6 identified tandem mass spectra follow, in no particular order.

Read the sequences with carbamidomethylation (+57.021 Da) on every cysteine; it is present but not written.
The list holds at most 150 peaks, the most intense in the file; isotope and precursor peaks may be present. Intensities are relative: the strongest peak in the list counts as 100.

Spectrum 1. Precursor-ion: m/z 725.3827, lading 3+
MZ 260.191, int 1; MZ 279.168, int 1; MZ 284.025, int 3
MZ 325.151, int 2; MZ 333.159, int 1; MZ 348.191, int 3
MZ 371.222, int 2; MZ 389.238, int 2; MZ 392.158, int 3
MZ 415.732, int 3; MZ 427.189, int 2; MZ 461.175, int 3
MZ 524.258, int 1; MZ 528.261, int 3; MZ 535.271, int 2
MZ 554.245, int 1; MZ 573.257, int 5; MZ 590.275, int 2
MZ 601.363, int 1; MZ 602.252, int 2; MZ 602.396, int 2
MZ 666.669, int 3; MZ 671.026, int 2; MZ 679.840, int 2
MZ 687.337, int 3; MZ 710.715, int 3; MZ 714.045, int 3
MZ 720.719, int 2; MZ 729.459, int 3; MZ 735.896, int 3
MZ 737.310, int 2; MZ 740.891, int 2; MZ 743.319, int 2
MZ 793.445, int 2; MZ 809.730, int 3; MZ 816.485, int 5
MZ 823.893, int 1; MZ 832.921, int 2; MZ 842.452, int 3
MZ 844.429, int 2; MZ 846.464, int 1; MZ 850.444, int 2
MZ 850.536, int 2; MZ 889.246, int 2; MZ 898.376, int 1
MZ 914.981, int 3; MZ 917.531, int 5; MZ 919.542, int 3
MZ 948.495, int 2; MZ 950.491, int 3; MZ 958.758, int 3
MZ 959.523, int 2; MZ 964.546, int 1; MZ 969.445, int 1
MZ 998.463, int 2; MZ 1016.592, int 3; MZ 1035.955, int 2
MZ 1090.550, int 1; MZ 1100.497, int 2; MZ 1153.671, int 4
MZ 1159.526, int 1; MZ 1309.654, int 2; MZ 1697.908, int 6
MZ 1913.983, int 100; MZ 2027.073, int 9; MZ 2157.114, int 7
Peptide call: FLSENLMWHVTSQIVELK
Chance of being right: 0.99
Assignments:
mz,ion
348.191,b3
371.222,y3-H2O
389.238,y3
573.257,b5-H2O
679.840,b11^2
687.337,b6-NH3
729.459,y6
735.896,y12^2
816.485,y7
917.531,y8
948.495,y16-H2O^2
1016.592,y9
1153.671,y10
1697.908,y14
1913.983,y16
2027.073,y17

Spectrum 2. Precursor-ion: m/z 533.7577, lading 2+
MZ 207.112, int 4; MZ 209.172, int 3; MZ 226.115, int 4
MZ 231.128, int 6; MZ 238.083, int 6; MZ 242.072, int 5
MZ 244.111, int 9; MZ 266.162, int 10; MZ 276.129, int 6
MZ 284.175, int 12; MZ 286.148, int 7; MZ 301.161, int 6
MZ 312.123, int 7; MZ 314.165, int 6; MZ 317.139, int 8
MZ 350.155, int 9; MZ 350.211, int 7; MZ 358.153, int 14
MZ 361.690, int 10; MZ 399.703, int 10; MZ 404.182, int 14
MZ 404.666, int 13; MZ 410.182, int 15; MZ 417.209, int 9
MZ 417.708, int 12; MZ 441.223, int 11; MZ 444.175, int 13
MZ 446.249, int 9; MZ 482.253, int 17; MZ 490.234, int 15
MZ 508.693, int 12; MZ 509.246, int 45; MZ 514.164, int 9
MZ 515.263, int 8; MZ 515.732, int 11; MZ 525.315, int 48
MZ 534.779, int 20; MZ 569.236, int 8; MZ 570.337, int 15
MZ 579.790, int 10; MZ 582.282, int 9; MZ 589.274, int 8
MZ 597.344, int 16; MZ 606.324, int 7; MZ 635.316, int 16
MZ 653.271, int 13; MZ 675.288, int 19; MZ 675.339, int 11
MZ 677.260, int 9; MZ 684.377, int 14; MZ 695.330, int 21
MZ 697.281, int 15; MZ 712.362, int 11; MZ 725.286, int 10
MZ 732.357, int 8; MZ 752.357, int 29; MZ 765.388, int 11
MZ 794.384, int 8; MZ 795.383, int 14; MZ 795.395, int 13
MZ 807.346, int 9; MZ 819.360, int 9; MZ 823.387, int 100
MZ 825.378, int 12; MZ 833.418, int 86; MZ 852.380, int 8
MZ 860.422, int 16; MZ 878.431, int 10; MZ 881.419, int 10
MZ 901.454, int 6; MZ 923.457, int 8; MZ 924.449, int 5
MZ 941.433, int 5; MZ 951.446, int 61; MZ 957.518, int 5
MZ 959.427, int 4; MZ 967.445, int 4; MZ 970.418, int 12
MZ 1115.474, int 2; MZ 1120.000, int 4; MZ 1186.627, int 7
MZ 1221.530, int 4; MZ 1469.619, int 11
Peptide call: GNTHVWGAQP
Chance of being right: 0.99
Assignments:
mz,ion
410.182,b4
509.246,b5
695.330,b6
752.357,b7
794.384,y7
795.395,a8
823.387,b8
878.431,y8-NH3
923.457,a9
951.446,b9

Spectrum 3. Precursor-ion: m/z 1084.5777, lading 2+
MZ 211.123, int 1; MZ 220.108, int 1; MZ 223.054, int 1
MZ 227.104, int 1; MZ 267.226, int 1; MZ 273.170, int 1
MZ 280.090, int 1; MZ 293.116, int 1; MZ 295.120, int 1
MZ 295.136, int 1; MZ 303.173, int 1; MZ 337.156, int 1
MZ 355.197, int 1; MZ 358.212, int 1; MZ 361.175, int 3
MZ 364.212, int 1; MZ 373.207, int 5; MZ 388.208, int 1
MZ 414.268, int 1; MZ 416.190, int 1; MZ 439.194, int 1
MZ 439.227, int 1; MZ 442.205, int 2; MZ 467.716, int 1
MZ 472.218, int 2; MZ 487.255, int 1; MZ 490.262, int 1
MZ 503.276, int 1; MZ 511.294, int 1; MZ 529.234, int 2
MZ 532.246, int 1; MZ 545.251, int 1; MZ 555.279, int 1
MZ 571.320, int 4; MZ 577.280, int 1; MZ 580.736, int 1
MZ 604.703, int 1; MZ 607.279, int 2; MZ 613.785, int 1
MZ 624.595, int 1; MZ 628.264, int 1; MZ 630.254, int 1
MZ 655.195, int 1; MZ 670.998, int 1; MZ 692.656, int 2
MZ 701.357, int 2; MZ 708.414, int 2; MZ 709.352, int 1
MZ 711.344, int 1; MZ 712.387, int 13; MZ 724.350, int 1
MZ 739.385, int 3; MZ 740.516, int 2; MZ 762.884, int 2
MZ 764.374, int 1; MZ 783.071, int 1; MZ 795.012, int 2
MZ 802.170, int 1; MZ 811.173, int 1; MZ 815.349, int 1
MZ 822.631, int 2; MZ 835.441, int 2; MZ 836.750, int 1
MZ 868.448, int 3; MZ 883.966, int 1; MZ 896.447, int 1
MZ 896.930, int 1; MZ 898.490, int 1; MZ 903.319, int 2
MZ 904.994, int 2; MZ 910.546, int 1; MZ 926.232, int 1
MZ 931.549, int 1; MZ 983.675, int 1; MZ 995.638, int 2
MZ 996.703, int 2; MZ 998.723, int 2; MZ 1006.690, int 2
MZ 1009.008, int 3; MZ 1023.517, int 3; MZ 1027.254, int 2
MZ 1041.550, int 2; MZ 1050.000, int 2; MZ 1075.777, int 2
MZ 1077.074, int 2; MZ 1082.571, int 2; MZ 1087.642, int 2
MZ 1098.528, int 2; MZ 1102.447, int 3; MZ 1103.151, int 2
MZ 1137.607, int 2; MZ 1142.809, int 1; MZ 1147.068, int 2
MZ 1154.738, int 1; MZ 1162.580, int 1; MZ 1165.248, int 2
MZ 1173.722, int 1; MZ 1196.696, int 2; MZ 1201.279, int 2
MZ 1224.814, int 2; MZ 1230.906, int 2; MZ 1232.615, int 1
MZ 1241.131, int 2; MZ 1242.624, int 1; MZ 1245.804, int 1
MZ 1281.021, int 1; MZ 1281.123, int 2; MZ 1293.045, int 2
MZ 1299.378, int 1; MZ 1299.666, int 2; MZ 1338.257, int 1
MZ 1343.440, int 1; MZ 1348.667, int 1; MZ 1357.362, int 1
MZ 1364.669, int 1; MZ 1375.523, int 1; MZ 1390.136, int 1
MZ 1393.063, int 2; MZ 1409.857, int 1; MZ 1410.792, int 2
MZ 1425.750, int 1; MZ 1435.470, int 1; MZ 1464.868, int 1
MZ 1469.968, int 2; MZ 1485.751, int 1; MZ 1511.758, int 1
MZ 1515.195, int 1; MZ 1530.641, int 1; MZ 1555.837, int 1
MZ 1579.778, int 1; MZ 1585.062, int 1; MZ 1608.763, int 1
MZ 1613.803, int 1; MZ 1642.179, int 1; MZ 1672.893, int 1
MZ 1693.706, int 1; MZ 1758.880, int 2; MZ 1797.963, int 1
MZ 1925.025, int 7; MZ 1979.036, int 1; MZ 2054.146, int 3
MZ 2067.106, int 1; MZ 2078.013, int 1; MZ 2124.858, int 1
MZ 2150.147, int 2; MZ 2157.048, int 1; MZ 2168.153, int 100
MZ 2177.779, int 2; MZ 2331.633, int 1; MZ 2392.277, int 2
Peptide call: DKPMGPLLVATFWPELPEK
Chance of being right: 0.90
Assignments:
mz,ion
227.104,b2-NH3
355.197,y3-H2O
373.207,y3
472.218,b4
503.276,b10-NH3^2
529.234,b5
712.387,y6
739.385,b7
835.441,b8-NH3
898.490,b16^2
1299.666,y11-NH3
1925.025,y17
2168.153,precursor

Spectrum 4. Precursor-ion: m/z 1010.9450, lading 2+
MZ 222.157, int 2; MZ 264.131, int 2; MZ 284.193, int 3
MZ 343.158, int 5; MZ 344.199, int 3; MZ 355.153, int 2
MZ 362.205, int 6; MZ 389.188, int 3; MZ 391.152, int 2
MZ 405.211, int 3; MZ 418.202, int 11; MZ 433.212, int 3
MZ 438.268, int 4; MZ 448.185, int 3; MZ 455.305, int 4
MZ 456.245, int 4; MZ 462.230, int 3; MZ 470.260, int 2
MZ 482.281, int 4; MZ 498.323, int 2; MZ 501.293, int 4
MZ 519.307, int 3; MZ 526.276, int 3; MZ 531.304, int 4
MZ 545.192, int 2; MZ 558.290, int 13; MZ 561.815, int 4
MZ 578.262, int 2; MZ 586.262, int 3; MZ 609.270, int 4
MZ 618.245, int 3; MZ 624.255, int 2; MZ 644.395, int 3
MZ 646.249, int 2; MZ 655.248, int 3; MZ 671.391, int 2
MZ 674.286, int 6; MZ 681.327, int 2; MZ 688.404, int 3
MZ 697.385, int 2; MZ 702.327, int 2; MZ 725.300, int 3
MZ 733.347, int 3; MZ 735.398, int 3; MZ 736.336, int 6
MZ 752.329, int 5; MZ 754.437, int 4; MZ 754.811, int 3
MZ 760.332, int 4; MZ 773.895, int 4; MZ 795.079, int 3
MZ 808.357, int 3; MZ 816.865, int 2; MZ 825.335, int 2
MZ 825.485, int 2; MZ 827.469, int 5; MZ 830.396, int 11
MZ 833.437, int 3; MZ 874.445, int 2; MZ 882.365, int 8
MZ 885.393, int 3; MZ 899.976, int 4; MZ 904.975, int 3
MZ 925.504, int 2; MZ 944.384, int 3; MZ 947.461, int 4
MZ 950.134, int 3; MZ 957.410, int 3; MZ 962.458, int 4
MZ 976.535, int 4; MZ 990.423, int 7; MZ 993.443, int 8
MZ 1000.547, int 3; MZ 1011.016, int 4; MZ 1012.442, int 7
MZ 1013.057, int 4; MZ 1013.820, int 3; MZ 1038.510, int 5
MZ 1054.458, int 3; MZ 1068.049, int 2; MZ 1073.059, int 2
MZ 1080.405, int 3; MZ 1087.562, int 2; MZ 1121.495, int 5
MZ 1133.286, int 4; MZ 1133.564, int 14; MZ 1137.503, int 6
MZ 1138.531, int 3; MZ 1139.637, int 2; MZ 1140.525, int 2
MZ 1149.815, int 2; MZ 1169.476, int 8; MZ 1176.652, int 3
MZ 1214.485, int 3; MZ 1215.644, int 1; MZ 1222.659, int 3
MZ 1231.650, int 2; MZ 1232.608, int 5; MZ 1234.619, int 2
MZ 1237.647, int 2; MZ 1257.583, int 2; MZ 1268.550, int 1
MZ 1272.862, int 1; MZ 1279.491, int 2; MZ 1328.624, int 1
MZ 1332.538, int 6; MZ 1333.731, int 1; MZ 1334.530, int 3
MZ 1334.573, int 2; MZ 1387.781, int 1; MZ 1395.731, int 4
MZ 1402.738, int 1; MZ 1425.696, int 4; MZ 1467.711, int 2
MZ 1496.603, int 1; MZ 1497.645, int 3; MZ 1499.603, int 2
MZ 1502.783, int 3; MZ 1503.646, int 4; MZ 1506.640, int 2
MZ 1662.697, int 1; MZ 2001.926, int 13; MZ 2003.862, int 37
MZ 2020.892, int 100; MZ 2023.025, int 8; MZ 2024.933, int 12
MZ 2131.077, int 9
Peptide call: FTIYNNMFCAGFHEGGR
Chance of being right: 0.90
Assignments:
mz,ion
344.199,b3-H2O
362.205,b3
418.202,y4
702.327,y6
736.336,b6-NH3
830.396,y8
990.423,y9
1137.503,y10
1268.550,y11
1496.603,y13

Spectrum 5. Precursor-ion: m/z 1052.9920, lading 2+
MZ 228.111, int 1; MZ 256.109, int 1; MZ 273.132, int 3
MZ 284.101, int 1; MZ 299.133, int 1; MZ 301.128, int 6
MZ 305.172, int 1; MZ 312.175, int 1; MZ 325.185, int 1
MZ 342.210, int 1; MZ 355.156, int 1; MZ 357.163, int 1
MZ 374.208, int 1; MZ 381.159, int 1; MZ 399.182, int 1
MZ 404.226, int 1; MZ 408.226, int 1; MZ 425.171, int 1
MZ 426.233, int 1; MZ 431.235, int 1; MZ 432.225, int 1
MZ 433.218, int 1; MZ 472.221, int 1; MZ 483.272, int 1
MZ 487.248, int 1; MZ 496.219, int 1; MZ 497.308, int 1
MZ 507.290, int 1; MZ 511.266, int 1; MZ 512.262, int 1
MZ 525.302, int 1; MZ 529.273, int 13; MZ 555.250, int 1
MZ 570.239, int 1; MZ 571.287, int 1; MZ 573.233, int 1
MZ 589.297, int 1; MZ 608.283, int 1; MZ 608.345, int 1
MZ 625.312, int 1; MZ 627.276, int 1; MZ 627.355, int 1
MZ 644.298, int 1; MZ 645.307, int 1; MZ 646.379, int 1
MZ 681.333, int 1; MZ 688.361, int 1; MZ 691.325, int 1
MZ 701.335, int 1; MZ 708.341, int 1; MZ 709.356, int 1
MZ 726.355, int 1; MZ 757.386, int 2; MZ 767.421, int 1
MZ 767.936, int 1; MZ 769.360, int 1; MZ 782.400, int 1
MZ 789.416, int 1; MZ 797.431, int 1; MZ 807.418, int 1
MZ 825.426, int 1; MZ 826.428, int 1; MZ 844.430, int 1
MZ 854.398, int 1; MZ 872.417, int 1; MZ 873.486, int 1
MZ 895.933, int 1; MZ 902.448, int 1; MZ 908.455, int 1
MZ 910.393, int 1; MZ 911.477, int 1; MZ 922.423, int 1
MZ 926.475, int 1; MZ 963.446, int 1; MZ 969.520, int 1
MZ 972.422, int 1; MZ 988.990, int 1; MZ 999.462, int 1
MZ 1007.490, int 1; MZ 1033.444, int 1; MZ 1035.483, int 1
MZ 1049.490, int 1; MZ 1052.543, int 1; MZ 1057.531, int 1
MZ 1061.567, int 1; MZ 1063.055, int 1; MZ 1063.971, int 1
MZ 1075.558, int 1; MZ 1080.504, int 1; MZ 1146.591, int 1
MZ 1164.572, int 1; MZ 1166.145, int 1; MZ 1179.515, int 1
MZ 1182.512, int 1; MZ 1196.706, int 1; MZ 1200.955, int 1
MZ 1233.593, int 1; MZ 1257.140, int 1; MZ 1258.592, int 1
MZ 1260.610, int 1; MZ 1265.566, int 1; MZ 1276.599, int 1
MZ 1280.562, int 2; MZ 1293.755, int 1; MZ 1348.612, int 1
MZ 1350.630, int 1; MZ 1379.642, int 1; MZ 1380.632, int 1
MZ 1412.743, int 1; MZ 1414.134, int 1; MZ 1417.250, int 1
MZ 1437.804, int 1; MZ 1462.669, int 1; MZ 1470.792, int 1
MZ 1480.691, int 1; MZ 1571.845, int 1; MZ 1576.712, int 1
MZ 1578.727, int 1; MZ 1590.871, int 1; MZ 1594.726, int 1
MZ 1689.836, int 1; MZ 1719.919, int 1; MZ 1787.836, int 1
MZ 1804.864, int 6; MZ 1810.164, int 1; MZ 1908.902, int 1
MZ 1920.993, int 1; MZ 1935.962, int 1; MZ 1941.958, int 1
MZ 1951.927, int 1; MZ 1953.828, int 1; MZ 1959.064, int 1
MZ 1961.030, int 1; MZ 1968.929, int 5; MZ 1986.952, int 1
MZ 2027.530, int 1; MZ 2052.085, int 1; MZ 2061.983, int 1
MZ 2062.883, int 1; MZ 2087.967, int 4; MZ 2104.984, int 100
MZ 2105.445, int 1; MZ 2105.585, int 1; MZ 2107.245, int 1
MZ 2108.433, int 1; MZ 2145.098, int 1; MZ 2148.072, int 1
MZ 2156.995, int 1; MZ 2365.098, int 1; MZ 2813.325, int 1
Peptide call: HYPLNTVTFCDLDPQER
Chance of being right: 0.90
Assignments:
mz,ion
273.132,a2
301.128,b2
374.208,internal YPL
426.233,internal PLNT
432.225,y3
483.272,a4
511.266,b4
525.302,internal PLNTV
529.273,y4
608.283,b5-NH3
625.312,b5
627.276,y5-NH3
644.298,y5
708.341,b6-H2O
726.355,b6
757.386,y6
797.431,a7
807.418,b7-H2O
825.426,b7
872.417,y7
926.475,b8
1179.515,y9
1280.562,y10
1348.612,b11
1379.642,y11
1462.669,y12-H2O
1480.691,y12
1576.712,b13
1594.726,y13
1787.836,y15-NH3
1804.864,y15
2104.984,precursor

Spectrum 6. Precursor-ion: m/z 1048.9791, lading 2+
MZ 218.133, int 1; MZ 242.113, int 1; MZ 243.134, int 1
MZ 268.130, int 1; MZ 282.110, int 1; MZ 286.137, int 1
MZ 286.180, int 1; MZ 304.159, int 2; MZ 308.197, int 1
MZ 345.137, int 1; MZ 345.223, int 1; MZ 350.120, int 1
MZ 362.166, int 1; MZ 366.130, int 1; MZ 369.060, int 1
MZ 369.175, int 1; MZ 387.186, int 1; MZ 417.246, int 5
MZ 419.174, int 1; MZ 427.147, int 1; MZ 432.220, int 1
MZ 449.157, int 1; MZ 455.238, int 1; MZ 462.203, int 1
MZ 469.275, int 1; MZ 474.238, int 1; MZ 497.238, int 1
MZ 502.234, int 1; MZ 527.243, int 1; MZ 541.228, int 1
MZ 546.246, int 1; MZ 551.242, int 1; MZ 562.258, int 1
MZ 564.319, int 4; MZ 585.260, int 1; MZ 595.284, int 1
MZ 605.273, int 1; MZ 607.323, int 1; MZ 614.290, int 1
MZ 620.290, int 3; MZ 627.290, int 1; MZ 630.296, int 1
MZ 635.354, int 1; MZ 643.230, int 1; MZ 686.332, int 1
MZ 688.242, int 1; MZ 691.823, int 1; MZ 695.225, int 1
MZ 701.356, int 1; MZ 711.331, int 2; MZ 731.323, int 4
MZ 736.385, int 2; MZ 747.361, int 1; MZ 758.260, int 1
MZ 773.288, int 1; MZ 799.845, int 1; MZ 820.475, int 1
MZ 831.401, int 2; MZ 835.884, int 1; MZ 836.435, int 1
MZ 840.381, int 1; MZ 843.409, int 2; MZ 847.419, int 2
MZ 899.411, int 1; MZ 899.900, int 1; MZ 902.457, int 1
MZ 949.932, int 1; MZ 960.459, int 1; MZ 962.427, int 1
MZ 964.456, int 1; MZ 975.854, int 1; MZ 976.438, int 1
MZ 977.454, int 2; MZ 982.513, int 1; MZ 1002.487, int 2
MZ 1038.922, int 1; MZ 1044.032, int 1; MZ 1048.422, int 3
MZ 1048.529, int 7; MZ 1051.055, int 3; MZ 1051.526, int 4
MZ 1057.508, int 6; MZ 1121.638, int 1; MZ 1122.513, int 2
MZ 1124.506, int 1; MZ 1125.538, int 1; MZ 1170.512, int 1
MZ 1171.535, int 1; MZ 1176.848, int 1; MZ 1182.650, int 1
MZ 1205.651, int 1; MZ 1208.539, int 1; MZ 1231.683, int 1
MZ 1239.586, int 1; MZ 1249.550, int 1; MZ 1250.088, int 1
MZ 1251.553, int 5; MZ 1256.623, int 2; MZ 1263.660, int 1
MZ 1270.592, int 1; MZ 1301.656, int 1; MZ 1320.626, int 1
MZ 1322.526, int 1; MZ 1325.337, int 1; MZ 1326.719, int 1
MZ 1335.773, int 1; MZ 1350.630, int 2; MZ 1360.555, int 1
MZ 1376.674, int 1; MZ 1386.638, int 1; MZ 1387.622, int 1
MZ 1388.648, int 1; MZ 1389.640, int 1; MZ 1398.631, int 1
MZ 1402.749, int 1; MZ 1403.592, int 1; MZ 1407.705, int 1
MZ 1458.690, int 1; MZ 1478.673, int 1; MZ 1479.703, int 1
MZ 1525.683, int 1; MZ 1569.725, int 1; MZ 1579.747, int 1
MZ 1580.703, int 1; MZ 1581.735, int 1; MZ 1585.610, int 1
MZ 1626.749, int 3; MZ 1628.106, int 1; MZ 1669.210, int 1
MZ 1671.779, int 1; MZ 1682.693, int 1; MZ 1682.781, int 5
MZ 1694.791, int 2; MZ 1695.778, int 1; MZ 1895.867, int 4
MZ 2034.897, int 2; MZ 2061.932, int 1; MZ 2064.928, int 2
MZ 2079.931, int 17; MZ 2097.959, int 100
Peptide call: DALDGPAAEAEPEHSFDGLR
Chance of being right: 0.90
Assignments:
mz,ion
345.223,y3
551.242,b6-H2O
585.260,y10-NH3^2
607.323,y5
620.290,y11-H2O^2
711.331,b8
831.401,y7
840.381,b9
899.411,y17^2
960.459,y8
1057.508,y9
1239.586,y11-H2O
1386.638,y12
1403.592,b14
1682.781,y16

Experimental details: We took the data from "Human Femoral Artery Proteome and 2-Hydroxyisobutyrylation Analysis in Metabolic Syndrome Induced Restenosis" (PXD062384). Taxonomy: Homo sapiens. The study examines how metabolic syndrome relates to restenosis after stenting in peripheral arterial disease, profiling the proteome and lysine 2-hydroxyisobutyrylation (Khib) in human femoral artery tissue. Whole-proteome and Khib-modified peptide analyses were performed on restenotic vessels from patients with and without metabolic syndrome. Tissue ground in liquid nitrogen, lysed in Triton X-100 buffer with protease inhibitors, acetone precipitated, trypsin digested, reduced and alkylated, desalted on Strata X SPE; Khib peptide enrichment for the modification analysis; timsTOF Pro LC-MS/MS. Enzyme used for proteolysis: trypsin. Data were collected on timsTOF Pro. Peaks come from MaxQuant's processed lists, in which most multiply charged fragments are given as 1+.